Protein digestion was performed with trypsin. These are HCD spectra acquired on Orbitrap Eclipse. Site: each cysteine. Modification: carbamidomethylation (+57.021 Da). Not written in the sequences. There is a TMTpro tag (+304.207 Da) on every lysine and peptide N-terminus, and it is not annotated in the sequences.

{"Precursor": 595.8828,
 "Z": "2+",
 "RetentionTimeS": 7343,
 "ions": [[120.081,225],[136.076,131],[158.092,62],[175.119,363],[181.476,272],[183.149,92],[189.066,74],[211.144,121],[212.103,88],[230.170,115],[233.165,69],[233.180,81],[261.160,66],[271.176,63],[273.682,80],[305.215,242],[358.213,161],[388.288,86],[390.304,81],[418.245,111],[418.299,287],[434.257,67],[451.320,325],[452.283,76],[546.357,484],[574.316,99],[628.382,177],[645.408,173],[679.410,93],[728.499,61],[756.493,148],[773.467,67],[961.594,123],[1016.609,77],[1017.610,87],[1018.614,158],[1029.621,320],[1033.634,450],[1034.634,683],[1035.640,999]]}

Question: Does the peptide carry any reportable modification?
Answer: No, none to report.

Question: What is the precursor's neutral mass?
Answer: With 1.00728 as the proton mass, (m/z − 1.00728) × 2 = 1189.751 Da.

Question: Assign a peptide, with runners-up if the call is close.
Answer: LQPLFLR (confidence 0.95)

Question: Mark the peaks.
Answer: immonium F (120.081) | y_1-NH3 (158.092) | y_1 (175.119) | y_2-NH3 (271.176) | intact tag (305.215) | PLF internal (358.213) | a_1 (390.304) | y_3-NH3 (418.245) | b_1 (418.299) | b_2 (546.357) | y_5-NH3 (628.382) | y_5 (645.408) | a_4 (728.499) | b_4 (756.493) | y_6 (773.467)

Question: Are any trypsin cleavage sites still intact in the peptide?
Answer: Zero missed sites.

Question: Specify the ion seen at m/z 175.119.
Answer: mz=175.119; ion=y_1; description=the last residue (R), charge 1+

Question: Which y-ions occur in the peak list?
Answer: y1, y5 and y6.